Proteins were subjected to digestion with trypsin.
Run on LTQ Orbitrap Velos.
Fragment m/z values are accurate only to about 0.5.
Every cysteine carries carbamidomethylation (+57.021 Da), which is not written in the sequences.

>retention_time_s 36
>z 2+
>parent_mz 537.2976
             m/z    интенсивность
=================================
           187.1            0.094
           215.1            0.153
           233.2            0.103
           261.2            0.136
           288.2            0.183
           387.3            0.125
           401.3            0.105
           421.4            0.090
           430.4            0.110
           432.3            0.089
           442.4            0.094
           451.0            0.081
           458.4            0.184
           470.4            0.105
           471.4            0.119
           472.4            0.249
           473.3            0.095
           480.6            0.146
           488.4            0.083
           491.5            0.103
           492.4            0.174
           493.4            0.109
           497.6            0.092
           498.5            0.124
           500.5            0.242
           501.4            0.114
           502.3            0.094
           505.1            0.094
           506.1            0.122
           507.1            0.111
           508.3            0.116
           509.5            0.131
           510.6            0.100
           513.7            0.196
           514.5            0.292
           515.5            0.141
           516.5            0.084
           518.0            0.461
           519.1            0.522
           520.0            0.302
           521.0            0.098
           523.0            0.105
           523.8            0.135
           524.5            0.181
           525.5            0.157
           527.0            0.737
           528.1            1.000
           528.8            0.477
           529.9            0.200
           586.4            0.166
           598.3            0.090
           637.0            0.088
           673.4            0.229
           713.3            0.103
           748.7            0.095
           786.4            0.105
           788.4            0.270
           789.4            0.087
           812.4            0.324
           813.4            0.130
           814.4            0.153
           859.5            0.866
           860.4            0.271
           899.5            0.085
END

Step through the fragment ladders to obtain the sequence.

At charge 2+, a precursor m/z of 537.2976 gives a neutral mass of 1072.581 Da.

y ions in order from the C-terminus, measured from water plus a proton (19.018):
y2 288.2: +269.2 = tentatively L/I + R, order unknown
y3 387.3: +99.1 = V
y4 458.4: +71.1 = A
y5 586.4: +128.0 = K/Q
y6 673.4: +87.0 = S
y7 788.4: +115.0 = D
y8 859.5: +71.1 = A
What remains between the final y ion and the whole peptide (MH+)? 214.1 = tentatively D + V, or L/I + T, order unknown

For the b series, read from the N-terminus and start from a proton (1.007):
b2 215.1: +214.1 = tentatively D + V, or L/I + T, order unknown
b 401.3: +186.2 = tentatively W, or A + D, or E + G, or S + V, order unknown
b 786.4: +385.1 = residues not identified by this step
b 899.5: +113.1 = L/I
What remains between the final b ion and the whole peptide (MH+, less water)? 156.1 = R

Reading, N- to C-terminus: [gap 214.1]ADS(K/Q)AVLR (unresolved stretches are given as masses). Leu and Ile weigh the same, so both are written L.

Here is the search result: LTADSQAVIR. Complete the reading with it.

- LT: calculated 214.132, observed 214.1
The whole peptide comes to 1072.588 Da, against 1072.581 measured.

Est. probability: 99%
Marked peaks: 288.2 -> y2, 387.3 -> y3, 458.4 -> y4, 586.4 -> y5, 673.4 -> y6, 788.4 -> y7, 859.5 -> y8, 430.4 -> y8 2+, 215.1 -> b2, 401.3 -> b4, 786.4 -> b8, 899.5 -> b9, 598.3 -> b6-H2O, 187.1 -> a2, 528.1 -> precursor-H2O 2+, 789.4 -> y7 isotope, 860.4 -> y8 isotope